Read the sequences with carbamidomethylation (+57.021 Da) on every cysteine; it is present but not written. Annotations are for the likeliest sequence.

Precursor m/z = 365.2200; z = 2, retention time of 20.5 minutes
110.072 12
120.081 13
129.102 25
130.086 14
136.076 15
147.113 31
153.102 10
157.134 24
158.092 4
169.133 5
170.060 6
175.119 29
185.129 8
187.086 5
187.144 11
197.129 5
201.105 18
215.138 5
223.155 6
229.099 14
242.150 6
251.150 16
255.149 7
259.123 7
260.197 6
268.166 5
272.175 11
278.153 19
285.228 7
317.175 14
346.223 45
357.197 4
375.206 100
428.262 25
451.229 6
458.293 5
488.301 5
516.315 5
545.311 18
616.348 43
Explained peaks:
y1 +K	147.113
y2 +M	278.153
y3 +P	375.206
y5 +GL	545.311
y6 +A	616.348
b2 +LA	185.129
b3 +G	242.150
y1-H2O	129.102
y1-NH3	130.086
y3-H2O	357.197
a2	157.134
internal-PM-CO	201.105
internal-PM	229.099
internal-GLP	268.166
Top candidate: LAGLPMK
Est. probability: 99%
Calculated monoisotopic mass: 728.4255 Da; Error: -0.0 ppm; Protein's organism: Apis mellifera; Observed mass: 728.425 Da

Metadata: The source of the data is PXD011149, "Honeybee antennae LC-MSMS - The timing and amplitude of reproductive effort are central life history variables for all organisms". This sample is of Apis mellifera origin. Proteins were cut into peptides with trypsin. What were the spectra measured on? Q Exactive.